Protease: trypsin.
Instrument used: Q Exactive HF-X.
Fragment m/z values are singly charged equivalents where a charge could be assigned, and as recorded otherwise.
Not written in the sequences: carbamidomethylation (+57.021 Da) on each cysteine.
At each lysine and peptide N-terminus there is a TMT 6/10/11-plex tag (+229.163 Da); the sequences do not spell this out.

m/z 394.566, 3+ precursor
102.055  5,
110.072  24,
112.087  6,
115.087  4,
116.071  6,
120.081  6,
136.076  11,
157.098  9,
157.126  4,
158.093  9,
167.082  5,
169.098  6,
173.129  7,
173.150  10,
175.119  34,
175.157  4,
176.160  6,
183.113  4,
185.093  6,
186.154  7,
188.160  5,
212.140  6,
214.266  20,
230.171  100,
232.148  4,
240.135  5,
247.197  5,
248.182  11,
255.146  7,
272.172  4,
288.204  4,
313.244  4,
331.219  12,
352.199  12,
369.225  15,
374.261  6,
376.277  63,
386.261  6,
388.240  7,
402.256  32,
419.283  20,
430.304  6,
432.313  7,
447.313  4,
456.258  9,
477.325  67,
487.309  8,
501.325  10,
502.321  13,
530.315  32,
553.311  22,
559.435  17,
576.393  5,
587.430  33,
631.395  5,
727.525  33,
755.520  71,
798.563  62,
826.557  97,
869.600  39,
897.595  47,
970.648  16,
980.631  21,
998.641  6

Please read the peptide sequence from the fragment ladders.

The precursor ion (m/z 394.566, charge 3+) has a neutral mass of 1180.676 Da.

The y series is read from the C-terminus and starts from water plus a proton (19.018):
y1 175.119: +156.101 = R
y2 272.172: +97.053 = P
y3 369.225: +97.053 = P
y4 456.258: +87.033 = S
y5 553.311: +97.053 = P
Intact peptide (MH+) less the final y ion: 628.37 = a gap (residues unknown)

b ladder as read from the N-terminus, with a proton (1.007) as the base:
b1 331.219: +330.212 = T with the terminal +229.16
b2 402.256: +71.037 = A
b3 530.315: +128.059 = Q

b 530.315 plus y 553.311 differs from the neutral mass plus two protons by 99.06 = V

Record: peptide TAQVPSPPR, matched; mass 1180.677 Da, calculated.

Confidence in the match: confident, 99%
Annotated peaks:
  175.119 y1
  272.172 y2
  369.225 y3
  456.258 y4
  553.311 y5
  331.219 b1
  402.256 b2
  530.315 b3
  158.093 y1-17
  255.146 y2-17
  352.199 y3-17
  374.261 a2
  502.321 a3
  112.087 Imm-R-17
  230.171 cleaved tag